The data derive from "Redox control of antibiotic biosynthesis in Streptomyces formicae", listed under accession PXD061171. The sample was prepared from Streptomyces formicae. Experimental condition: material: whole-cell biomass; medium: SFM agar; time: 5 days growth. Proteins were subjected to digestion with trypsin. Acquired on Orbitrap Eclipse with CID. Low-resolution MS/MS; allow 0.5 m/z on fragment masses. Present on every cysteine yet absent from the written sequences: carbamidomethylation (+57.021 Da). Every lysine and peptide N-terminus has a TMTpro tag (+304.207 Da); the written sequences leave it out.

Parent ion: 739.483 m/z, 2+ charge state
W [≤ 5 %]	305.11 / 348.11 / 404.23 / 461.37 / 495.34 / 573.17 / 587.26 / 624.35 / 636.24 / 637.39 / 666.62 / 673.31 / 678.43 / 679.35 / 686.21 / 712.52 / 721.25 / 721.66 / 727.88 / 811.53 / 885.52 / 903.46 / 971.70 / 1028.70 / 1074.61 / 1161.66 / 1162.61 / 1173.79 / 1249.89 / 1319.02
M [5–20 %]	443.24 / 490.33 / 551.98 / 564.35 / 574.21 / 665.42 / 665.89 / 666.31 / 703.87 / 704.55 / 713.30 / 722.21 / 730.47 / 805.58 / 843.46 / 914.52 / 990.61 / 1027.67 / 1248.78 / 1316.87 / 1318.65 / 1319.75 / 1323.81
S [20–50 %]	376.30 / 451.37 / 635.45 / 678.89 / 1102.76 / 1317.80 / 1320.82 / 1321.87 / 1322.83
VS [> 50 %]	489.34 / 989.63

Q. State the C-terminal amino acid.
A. K, lysine.

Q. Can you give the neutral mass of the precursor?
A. 1476.951 Da. Working: subtract the proton mass 1.00728 from the m/z, then multiply by 2.

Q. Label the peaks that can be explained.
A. 451.37 (y1), 564.35 (y2), 635.45 (y3), 805.58 (y5), 989.63 (y7), 495.34 (y7^2+), 1102.76 (y8), 551.98 (y8^2+), 376.30 (b1), 489.34 (b2), 673.31 (b4), 843.46 (b6), 914.52 (b7), 1027.67 (b8), 971.70 (y7-H2O), 712.52 (b5-H2O), 461.37 (a2), 490.33 (b2 13C), 990.61 (y7 13C), 1028.70 (b8 13C)

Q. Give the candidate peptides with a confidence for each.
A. ALPSGIALK [very strong, 99%]

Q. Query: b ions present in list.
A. b1, b2, b4, b6, b7 and b8.